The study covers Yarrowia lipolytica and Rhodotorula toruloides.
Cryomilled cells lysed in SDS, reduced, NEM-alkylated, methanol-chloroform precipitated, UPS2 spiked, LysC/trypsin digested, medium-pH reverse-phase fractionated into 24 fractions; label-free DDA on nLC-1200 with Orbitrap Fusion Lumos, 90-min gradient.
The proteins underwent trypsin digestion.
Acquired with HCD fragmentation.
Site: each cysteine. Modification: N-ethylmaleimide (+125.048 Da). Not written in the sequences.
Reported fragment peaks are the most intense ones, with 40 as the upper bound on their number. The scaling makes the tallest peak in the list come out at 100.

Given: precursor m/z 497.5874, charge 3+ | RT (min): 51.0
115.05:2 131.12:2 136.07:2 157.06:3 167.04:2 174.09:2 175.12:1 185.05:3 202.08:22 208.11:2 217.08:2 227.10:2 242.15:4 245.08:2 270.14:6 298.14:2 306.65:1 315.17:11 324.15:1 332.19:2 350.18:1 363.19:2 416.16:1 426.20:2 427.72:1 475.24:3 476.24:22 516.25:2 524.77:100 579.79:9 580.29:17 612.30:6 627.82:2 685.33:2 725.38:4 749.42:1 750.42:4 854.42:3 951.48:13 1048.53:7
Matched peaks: y1 175.12; y3 475.24; y4 612.30; y4++ 306.65; y5 725.38; y5++ 363.19; y6 854.42; y6++ 427.72; y7 951.48; y7++ 476.24; y8 1048.53; y8++ 524.77; b2 202.08; b3 315.17; y8-NH3++ 516.25; y9-H2O++ 579.79; y9-NH3++ 580.29; b2-NH3 185.05; b3-NH3 298.14; b4-NH3 426.20; a2 174.09; internal PE 227.10; internal LQ 242.15; internal PPE 324.15
Candidate: SNLQPPELHFH[Oxidation]R [70%]
Precursor neutral mass: 1489.740 Da